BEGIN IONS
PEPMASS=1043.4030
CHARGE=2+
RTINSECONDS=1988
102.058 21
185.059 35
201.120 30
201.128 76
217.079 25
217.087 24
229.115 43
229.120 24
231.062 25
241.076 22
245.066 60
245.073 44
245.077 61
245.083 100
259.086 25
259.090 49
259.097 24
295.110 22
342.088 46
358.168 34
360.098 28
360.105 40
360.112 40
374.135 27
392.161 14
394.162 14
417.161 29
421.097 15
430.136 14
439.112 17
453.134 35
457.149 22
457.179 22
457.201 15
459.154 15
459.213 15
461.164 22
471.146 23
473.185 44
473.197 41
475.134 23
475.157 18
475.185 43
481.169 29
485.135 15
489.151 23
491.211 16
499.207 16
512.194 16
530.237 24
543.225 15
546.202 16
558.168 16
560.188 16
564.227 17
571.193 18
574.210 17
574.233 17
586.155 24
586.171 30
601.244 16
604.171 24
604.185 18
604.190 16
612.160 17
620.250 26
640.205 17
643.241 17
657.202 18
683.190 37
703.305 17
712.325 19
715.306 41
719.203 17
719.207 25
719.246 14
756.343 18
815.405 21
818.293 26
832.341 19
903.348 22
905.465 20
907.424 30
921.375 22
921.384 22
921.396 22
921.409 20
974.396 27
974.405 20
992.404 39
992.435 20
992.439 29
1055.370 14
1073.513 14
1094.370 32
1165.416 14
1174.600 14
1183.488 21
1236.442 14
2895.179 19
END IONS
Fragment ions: 1094.370 (y9+) | 1165.416 (y10+ +A) | 1236.442 (y11+ +A) | 229.120 (b2+ +DL) | 358.168 (b3+ +E) | 473.185 (b4+ +D) | 620.250 (b5+ +F) | 921.384 (b8+ +TEA) | 992.435 (b9+ +A) | 259.090 (y2-H2O+) | 374.135 (y3-H2O+) | 703.305 (b6-H2O+) | 832.341 (b7-H2O+) | 903.348 (b8-H2O+) | 974.405 (b9-H2O+) | 1073.513 (b10-H2O+) | 201.120 (a2+) | 102.058 (imm. E)
Interpretation: DLEDFTEAAVDEDDEDEE [strong]
Modifications: none
Chemical formula: C84H120N18O44
Mass error: +10.0 ppm
Intensity explained: 18%
Backbone bonds with an ion: 7 of 17
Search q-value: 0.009
Observed mass: 2084.791 Da
Residues the ladder does not order: D1-L2, T6-E7, V10-E18

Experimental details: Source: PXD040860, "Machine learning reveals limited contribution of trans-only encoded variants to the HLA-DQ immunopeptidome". The sample originates from Homo sapiens. Sample conditions: run type: fraction series; strain: IHW09063; material: HLA-homozygous B lymphoblastoid cells; medium: RPMI with 15% fetal bovine serum and sodium pyruvate; extract: HLA-DQ-bound peptides (SPVL3 antibody affinity eluate); fraction: RP-HPLC fraction 22. Digestion protocol: none (no protease). Note that the instrument was TripleTOF 5600.